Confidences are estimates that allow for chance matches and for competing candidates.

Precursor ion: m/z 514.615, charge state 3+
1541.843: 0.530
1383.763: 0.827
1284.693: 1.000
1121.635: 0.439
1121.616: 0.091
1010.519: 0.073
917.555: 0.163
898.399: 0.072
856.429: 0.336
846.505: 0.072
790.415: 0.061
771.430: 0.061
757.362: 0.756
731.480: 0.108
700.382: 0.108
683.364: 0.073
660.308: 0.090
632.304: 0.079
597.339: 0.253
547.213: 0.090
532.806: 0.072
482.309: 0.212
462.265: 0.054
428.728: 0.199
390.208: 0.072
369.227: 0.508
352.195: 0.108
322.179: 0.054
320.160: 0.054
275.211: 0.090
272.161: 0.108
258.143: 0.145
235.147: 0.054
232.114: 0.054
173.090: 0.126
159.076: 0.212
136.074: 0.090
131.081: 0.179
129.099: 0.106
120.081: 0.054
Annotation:
- 275.211: y2 +KK
- 731.480: y6
- 846.505: y7 +D
- 917.555: y8 +A
- 532.806: y9(2+) +F
- 1121.635: y10 +G
- 1284.693: y11 +Y
- 1383.763: y12 +V
- 159.076: b2 +SA
- 258.143: b3 +V
- 131.081: a2
- 1541.843: parent
- 320.160: VYG internal
- 120.081: Imm-F
- 136.074: Imm-Y
Rank 1: SAVYGFADKSQLKK (confidence 0.99)
Elemental formula: C70H112N18O21 | Calculated mass: 1540.8249 Da | Share of listed intensity explained: 51% | Bonds covered: 8 of 13 | Measured neutral mass: 1540.823 Da | Order not fixed by the main ion series: S1-A2, K9-L12

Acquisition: In terms of species, the sample is from Sus scrofa domesticus. Conditions of this sample: material: spermatozoa. The peptides come from proteins digested with trypsin. The instrument in this experiment was TripleTOF 5600.